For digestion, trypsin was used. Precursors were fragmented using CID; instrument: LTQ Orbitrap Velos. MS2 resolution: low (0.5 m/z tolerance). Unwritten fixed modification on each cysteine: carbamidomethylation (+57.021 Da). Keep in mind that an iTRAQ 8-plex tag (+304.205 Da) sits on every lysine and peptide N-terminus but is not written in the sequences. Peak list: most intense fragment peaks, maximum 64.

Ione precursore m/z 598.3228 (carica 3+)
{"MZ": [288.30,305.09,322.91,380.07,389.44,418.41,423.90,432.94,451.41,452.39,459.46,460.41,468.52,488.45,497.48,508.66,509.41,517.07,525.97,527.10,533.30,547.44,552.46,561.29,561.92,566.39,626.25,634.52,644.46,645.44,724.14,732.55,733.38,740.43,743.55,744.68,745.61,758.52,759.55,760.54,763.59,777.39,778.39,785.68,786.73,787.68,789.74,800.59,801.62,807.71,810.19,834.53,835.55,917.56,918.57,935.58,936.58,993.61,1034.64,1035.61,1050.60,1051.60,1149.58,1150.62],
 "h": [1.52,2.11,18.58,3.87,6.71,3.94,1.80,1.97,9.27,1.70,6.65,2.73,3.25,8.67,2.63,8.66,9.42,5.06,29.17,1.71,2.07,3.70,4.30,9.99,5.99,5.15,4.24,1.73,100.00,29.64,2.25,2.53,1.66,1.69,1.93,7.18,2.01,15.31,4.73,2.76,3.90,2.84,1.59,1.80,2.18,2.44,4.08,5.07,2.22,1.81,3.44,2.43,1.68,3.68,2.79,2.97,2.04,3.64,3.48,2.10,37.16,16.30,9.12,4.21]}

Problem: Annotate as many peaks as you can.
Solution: 322.91 y6++, 418.41 b1+, 525.97 b7++, 533.30 b2+, 547.44 y5+, 644.46 y6+, 645.44 y6+ iso1, 743.55 y7+, 763.59 b4+, 800.59 y8+, 801.62 y8+ iso1, 810.19 b13++, 993.61 b6+, 1050.60 b7+, 1051.60 b7+ iso1, 1149.58 b8+, 1150.62 b8+ iso1

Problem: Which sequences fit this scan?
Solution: LDTETEGVPSTAIR (99%)

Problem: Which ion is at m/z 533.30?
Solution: The signal at m/z 533.30 is annotated b2+: the first 2 residues (LD), charge 1+.

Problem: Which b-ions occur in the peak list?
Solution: b1, b2, b4, b6, b7, b8 and b13.

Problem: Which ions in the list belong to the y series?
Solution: y5, y6, y7 and y8.

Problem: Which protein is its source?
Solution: Cyclin-dependent kinase 2 (Cdk2, Q63699, Rattus norvegicus), residues 37 to 50; the same sequence is also encoded elsewhere (other genes: 1).